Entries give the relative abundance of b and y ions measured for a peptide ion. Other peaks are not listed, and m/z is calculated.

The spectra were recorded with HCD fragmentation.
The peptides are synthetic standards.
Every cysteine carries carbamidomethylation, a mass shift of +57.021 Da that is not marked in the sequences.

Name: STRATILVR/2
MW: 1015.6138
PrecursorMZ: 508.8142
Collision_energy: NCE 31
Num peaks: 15
175.119 999 y(1)
189.087 140 b(2)
274.187 70 y(2)
345.188 150 b(3)
372.224 40 b(7)^2+
387.271 120 y(3)
414.774 80 y(7)^2+
416.225 20 b(4)
465.298 40 y(8)^2+
517.273 40 b(5)
601.403 280 y(5)
630.357 330 b(6)
672.440 589 y(6)
743.441 639 b(7)
842.509 480 b(8)

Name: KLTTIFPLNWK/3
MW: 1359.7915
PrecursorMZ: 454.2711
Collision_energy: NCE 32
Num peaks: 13
147.113 70 y(1)
242.186 90 b(2)
329.190 599 y(5)^2+
333.192 240 y(2)
343.234 90 b(3)
402.724 50 y(6)^2+
444.282 200 b(4)
447.235 370 y(3)
557.366 639 b(5)
560.319 300 y(4)
657.372 999 y(5)
704.434 60 b(6)
804.440 80 y(6)

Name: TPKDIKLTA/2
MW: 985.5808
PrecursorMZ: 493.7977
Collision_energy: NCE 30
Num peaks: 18
191.103 859 y(2)
199.108 240 b(2)
304.187 90 y(3)
327.203 80 b(3)
342.208 90 b(6)^2+
394.747 569 y(7)^2+
398.750 450 b(7)^2+
432.282 110 y(4)
442.230 210 b(4)
443.274 999 y(8)^2+
449.274 440 b(8)^2+
545.366 110 y(5)
555.314 360 b(5)
660.393 220 y(6)
683.409 260 b(6)
788.488 240 y(7)
796.493 300 b(7)
885.540 50 y(8)